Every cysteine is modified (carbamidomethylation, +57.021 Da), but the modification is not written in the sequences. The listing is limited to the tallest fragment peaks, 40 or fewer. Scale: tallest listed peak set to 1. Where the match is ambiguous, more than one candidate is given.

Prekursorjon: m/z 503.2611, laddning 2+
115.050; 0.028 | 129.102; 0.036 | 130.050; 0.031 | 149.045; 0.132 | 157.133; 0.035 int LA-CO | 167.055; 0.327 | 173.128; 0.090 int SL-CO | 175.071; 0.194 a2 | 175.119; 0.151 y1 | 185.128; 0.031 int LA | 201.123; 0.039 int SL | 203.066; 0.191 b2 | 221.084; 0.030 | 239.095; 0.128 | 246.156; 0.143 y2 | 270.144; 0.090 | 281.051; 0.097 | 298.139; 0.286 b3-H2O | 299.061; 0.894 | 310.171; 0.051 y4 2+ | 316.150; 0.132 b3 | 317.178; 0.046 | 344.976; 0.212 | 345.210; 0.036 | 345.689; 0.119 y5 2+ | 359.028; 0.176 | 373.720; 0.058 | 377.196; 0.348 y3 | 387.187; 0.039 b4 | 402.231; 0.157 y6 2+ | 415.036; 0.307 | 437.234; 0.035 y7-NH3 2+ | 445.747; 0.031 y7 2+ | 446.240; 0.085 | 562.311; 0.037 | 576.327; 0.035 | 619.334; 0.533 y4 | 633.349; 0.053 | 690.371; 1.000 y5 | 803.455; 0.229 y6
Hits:
1. DSLAK[+114.0429]MAR, 99%
Monoisotopic mass: 1004.5073 Da | Mass error: +0.3 ppm | Share of listed intensity explained: 57% | Bonds covered: 7 of 7 | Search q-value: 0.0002 | Protein: Predicted transporter ADD1 (Major facilitator superfamily) (A0A0F7SJJ8) | Position in protein: 417-424 | Measured neutral mass: 1004.508 Da | Residues whose order the peaks leave open: none

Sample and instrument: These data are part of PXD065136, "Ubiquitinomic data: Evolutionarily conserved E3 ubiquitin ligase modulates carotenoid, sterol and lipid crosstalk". The sample originates from Phaffia rhodozyma. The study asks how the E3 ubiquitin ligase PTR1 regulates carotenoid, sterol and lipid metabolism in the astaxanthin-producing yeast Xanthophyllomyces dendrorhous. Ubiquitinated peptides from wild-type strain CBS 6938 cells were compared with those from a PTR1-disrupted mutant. Recorded for this sample: strain: CBS 6938; material: cells; time: 12 h culture; extract: K-ε-GG ubiquitin remnant peptide enrichment. Peptides were produced with trypsin as the protease. Instrument and fragmentation method: Q Exactive HF-X, HCD.